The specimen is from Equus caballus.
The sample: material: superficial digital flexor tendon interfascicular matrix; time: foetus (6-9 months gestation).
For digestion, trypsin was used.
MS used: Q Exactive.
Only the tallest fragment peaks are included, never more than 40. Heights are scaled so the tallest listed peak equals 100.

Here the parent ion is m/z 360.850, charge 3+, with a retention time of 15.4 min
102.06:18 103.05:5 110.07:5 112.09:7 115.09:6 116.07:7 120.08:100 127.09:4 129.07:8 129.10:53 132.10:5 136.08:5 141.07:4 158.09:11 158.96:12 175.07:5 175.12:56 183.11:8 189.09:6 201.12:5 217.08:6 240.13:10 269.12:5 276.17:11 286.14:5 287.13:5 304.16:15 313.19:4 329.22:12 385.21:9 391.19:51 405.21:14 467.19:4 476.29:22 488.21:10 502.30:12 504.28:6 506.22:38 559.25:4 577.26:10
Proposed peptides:
1. FKEVADSER (very high, 98%)
Intensity explained: 68%
Bonds covered: 7 of 8
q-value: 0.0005
Measured neutral mass: 1079.528 Da
Order not shown by the fragments: F1-K2
Annotation: 120.08 -> Imm-F; 175.12 -> y1; 391.19 -> y3; 506.22 -> y4; 476.29 -> a4; 102.06 -> Imm-E; 304.16 -> y2; 405.21 -> b3; 158.09 -> y1-17; 276.17 -> b2; 488.21 -> y4-18; 577.26 -> y5; 112.09 -> Imm-R-17; 189.09 -> internal-SE-28; 217.08 -> internal-SE; 504.28 -> b4; 286.14 -> internal-VAD; 287.13 -> y2-17; 559.25 -> y5-18